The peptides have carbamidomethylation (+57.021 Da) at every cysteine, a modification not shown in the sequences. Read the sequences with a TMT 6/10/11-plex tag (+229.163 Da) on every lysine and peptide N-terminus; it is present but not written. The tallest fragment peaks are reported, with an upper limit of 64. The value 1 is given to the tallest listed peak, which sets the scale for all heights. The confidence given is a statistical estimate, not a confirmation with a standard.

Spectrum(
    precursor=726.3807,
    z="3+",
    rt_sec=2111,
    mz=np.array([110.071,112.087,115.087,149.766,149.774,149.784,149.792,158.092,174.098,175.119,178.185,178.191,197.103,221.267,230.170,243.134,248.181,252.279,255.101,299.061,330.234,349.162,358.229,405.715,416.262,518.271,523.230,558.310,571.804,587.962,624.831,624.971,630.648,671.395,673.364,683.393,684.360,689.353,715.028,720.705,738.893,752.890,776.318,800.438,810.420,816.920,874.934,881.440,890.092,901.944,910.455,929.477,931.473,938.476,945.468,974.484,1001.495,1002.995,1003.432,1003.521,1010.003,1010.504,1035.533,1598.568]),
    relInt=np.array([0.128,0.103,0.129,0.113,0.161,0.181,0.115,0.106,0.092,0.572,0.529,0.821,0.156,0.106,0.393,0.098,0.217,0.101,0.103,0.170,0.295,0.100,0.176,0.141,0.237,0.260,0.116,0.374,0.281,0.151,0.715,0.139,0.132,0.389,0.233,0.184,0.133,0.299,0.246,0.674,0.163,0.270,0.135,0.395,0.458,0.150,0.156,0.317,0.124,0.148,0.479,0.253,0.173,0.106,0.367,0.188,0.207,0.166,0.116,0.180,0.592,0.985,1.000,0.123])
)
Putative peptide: QAELEEGRPQHQEQLR [confident]
Modifications: only the fixed ones
Molecular formula: C88[13C]4H150N29[15N]O31
Monoisotopic mass: 2176.1188 Da
Precursor error: +0.7 ppm
Explained intensity: 57%
Source protein: Golgi integral membrane protein 4 (GOLIM4, O00461)
Location: 463-478
Organism: Homo sapiens
Residues whose order the peaks leave open: G7-R8
Assignments: {"175.119": "y1", "416.262": "y3", "673.364": "y5", "810.420": "y6", "405.715": "y6 2+", "938.476": "y7", "1035.533": "y8", "518.271": "y8 2+", "624.831": "y10 2+", "689.353": "y11 2+", "874.934": "y14 2+", "910.455": "y15 2+", "358.229": "b1", "558.310": "b3", "671.395": "b4", "800.438": "b5", "929.477": "b6", "571.804": "b8 2+", "684.360": "b10 2+", "752.890": "b11 2+", "816.920": "b12 2+", "881.440": "b13 2+", "945.468": "b14 2+", "158.092": "y1-NH3", "901.944": "y15-NH3 2+", "330.234": "a1", "720.705": "precursor-NH3 3+", "243.134": "int(EL)", "110.071": "Imm-H", "112.087": "Imm-R-NH3", "230.170": "whole tag"}

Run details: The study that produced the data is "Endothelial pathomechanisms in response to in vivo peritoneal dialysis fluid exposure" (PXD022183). The material is from Homo sapiens. Micro-dissected arteriolar rings lysed in urea/thiourea/CHAPS buffer, FASP tryptic digestion, TMT 10-plex labelling, pooled, high-pH reverse-phase offline fractionation, low-pH nano-LC-MS/MS with data-dependent top-15 HCD on Orbitrap. Digest: trypsin. MS instrument: Q Exactive | fragmentation: HCD.